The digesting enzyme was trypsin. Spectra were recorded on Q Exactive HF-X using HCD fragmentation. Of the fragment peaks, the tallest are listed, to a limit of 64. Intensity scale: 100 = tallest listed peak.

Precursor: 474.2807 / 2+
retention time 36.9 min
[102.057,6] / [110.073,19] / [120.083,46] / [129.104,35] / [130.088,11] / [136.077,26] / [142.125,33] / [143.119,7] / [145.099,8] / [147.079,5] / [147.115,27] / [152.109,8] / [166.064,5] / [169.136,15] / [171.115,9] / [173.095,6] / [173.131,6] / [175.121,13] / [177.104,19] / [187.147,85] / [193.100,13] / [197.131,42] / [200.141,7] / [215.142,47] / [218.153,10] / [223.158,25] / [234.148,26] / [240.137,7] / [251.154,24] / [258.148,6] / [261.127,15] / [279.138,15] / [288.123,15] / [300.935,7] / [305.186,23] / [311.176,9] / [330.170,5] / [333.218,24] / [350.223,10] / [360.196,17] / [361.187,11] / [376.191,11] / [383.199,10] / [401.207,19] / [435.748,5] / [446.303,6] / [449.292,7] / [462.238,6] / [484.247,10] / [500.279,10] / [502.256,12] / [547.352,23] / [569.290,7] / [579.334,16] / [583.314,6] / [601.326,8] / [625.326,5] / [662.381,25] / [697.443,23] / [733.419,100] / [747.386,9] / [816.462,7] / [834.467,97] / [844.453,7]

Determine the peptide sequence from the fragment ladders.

In neutral form, the 2+ precursor at m/z 474.2807 has a mass of 946.547 Da.

The y series goes from the C-terminus, and its starting value is water plus a proton (19.018):
y1 147.115: +128.097 = K
y2 234.148: +87.033 = S
y3 333.218: +99.070 = V
y4 446.303: +113.085 = L/I
y5 547.352: +101.049 = T
y6 662.381: +115.029 = D
y7 733.419: +71.038 = A
y8 834.467: +101.048 = T
What remains between the final y ion and the whole peptide (MH+)? 113.09 = L/I

The b ladder begins at 1.007 (a proton) and is read from the N-terminus:
b2 215.142: +214.135 = tentatively L/I + T, order unknown
b 401.207: +186.065 = tentatively W, or A + D, or E + G, order unknown
b 502.256: +101.049 = T

The match is ITADTLVSK (calculated mass 946.534 Da). These steps cannot tell L from I.

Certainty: 99%
Peak labels: 147.115 = y1, 234.148 = y2, 333.218 = y3, 446.303 = y4, 547.352 = y5, 662.381 = y6, 733.419 = y7, 834.467 = y8, 215.142 = b2, 401.207 = b4, 502.256 = b5, 129.104 = y1-H2O, 130.088 = y1-NH3, 816.462 = y8-H2O, 197.131 = b2-H2O, 383.199 = b4-H2O, 484.247 = b5-H2O, 187.147 = a2, 145.099 = internal TA-CO, 173.095 = internal TA, 288.123 = internal TAD, 330.170 = internal DTL